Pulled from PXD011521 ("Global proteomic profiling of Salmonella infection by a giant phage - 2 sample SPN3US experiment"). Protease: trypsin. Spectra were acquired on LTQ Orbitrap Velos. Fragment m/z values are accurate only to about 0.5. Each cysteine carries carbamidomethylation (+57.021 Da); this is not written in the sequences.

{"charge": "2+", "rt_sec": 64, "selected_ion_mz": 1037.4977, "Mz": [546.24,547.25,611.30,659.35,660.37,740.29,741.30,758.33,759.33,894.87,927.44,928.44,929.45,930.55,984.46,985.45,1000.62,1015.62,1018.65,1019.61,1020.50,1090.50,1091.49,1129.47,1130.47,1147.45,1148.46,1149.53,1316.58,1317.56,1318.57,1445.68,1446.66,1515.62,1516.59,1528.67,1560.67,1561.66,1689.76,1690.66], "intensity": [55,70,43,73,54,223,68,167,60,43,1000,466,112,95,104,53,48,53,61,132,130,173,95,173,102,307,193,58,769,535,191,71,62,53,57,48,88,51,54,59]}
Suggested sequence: TIAVEDEPEYPGNLELER
Est. probability: 99%
Mods: none; Calculated monoisotopic mass: 2072.9902 Da; Error: -4.5 ppm; Share of listed intensity explained: 81%; Measured neutral mass: 2072.981 Da; Order not fixed by the main ion series: T1-A3, P8-E9, P11-N13, E15-R18
Annotation: y4 = 546.24 | b6-H2O = 611.30 | y5 = 659.35 | b7-H2O = 740.29 | b7 = 758.33 | b7 isotope = 759.33 | y15++ = 894.87 | y8 = 927.44 | y8 isotope = 928.44 | b9 = 984.46 | b9 isotope = 985.45 | y9 = 1090.50 | y9 isotope = 1091.49 | b10-H2O = 1129.47 | b10-H2O isotope = 1130.47 | b10 = 1147.45 | b10 isotope = 1148.46 | y11 = 1316.58 | y11 isotope = 1317.56 | y12 = 1445.68 | y12 isotope = 1446.66 | b14 = 1528.67 | y13 = 1560.67 | y13 isotope = 1561.66 | y14 = 1689.76 | y14 isotope = 1690.66